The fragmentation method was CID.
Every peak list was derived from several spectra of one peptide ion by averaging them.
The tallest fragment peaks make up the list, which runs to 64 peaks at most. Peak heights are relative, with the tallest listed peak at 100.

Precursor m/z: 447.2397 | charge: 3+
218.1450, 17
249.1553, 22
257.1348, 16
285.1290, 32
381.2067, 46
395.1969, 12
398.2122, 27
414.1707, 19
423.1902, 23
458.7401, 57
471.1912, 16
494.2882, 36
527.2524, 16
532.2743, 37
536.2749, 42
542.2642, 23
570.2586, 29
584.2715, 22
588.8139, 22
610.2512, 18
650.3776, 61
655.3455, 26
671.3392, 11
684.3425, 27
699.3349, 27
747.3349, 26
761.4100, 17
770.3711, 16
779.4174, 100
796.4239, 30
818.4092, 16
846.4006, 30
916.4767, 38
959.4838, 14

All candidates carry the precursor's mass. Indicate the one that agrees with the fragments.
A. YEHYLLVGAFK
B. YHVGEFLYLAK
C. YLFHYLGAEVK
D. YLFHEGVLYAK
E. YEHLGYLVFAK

D fits best.

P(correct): 99%
Peak annotations: 779.4174 y7; 650.3776 y6; 458.7401 y8^2; 381.2067 y3; 916.4767 y8; 532.2743 y9^2; 494.2882 y4; 285.1290 internal FH; 846.4006 b7; 398.2122 internal LFH; 747.3349 b6; 423.1902 internal HEGV; 588.8139 y10^2; 249.1553 a2; 414.1707 internal FHE; 218.1450 y2; 761.4100 y7-H2O; 527.2524 internal LFHE; 471.1912 internal FHEG; 257.1348 internal FH-CO; 818.4092 a7; 959.4838 b8